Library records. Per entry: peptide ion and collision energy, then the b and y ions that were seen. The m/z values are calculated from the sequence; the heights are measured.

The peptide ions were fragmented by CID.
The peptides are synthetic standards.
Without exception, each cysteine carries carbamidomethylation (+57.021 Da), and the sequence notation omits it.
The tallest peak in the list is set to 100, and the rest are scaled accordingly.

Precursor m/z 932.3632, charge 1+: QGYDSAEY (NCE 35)
[349.151, 2] [b3]; [464.178, 20] [b4]; [469.193, 2] [y4]; [551.210, 10] [b5]; [584.220, 3] [y5]; [622.247, 35] [b6]; [747.283, 2] [y6]; [751.289, 100] [b7]; [804.305, 4] [y7]

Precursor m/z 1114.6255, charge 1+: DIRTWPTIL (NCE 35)
[385.219, 1] [b3]; [443.286, 2] [y4]; [672.346, 2] [b5]; [870.447, 2] [b7]; [886.515, 7] [y7]; [983.531, 6] [b8]; [999.599, 100] [y8]

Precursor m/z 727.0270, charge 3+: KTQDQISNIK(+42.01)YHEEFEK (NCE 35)
[230.150, 2] [b2]; [276.155, 3] [y2]; [301.151, 3] [b5(2+)]; [341.158, 4] [y5(2+)]; [358.208, 5] [b3]; [401.209, 4] [b7(2+)]; [409.688, 7] [y6(2+)]; [423.224, 10] [y3]; [458.230, 9] [b8(2+)]; [473.235, 24] [b4]
[491.219, 11] [y7(2+)]; [514.772, 3] [b9(2+)]; [552.266, 11] [y4]; [576.272, 17] [y8(2+)]; [599.825, 7] [b10(2+)]; [601.294, 9] [b5]; [632.814, 11] [y9(2+)]; [681.309, 25] [y5]; [689.836, 17] [y10(2+)]; [714.378, 17] [b6]
[733.352, 3] [y11(2+)]; [749.886, 5] [b12(2+)]; [789.894, 8] [y12(2+)]; [801.410, 9] [b7]; [814.407, 15] [b13(2+)]; [818.368, 30] [y6]; [853.923, 46] [y13(2+)]; [878.929, 24] [b14(2+)]; [911.436, 21] [y14(2+)]; [915.453, 12] [b8]
[952.463, 19] [b15(2+)]; [975.466, 16] [y15(2+)]; [981.431, 46] [y7]; [1016.984, 65] [b16(2+)]; [1025.990, 100] [y16(2+)]; [1028.537, 13] [b9]; [1151.537, 27] [y8]; [1198.643, 6] [b10]; [1264.621, 4] [y9]; [1361.706, 5] [b11]
[1378.664, 2] [y10]; [1465.696, 3] [y11]; [1578.780, 1] [y12]

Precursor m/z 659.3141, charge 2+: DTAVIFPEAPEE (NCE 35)
[288.119, 3] [b3]; [374.156, 13] [y3]; [387.187, 22] [b4]; [445.193, 10] [y4]; [500.271, 50] [b5]; [574.235, 1] [y5]; [647.340, 73] [b6]; [671.288, 85] [y6]; [818.357, 100] [y7]; [873.435, 6] [b8]
[931.441, 10] [y8]; [944.472, 7] [b9]; [1041.525, 2] [b10]; [1170.568, 3] [b11]